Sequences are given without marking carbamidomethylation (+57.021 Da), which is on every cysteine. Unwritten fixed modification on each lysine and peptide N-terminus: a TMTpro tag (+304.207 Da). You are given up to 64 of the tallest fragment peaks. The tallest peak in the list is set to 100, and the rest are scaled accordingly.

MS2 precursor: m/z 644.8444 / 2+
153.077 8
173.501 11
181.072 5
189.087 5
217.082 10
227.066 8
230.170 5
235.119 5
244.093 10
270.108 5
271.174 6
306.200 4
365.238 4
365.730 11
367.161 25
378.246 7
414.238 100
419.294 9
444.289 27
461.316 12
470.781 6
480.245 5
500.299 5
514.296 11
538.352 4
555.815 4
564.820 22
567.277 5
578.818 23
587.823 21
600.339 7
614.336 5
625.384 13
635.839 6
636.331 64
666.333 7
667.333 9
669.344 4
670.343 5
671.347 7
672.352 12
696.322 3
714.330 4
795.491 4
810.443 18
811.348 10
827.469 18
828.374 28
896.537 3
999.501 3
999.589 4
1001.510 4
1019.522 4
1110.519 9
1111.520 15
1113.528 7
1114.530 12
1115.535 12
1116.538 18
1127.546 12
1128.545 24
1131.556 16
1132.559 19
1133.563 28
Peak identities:
- y8, 828.37
- b1, 461.32
- b5, 827.47
- b5++, 414.24
- b6++, 470.78
- b7++, 514.30
- b8++, 578.82
- y2-H2O, 244.09
- y8-NH3, 811.35
- b5-NH3, 810.44
- parent-H2O++, 635.84
- parent-NH3++, 636.33
- int. PGD, 270.11
- int. PPGD, 367.16
- int. PPGDI, 480.25
- int. PPGDIS, 567.28
Putative peptide: RPPGDISEN (confidence 98%)
Mods: only the fixed ones | Chemical formula: C48[13C]7H90N14[15N]2O19 | Error: -0.1 ppm | Bonds covered: 5 of 8 | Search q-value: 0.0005 | From protein: Transcription factor A, mitochondrial (Tfam, Q91ZW1) | Residues: 236-244 | Precursor neutral mass: 1287.674 Da | Stretches of unproven order: P2-D5

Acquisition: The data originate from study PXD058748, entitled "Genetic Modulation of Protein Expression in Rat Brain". organism=Rattus norvegicus. The sample: material: whole brain. Enzymatic digestion was performed using trypsin. Fragment spectra were generated by HCD and measured on Orbitrap Fusion.